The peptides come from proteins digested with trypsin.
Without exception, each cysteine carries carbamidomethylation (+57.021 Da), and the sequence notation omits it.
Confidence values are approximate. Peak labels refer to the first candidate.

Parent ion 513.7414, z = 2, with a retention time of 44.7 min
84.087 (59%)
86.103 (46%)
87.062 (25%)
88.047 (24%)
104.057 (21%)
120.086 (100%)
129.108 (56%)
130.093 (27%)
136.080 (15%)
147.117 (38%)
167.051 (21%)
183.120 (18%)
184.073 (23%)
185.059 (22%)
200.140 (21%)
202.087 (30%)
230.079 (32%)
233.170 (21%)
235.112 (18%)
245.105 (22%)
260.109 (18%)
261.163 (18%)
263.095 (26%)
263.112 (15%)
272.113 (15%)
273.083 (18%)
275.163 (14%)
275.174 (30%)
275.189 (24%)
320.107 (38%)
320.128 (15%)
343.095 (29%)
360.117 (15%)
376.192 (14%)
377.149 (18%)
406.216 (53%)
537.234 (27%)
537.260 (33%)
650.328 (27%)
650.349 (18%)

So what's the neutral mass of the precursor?
Take the m/z, subtract 1.00728, multiply what remains by 2, and you get 1025.468 Da.

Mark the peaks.
y1 +K: 147.12
y3 +GA: 275.17
y4 +M: 406.22
y5 +M: 537.26
y6 +L: 650.35
b2 +ND: 230.08
b3 +F: 377.15
y2-H2O: 200.14
b3-NH3: 360.12
a2: 202.09
internal-MGA: 260.11
internal-MMG: 320.11
internal-DFL: 376.19

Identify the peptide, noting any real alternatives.
NDFLMMGAK (99%)

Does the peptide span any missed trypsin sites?
None were missed.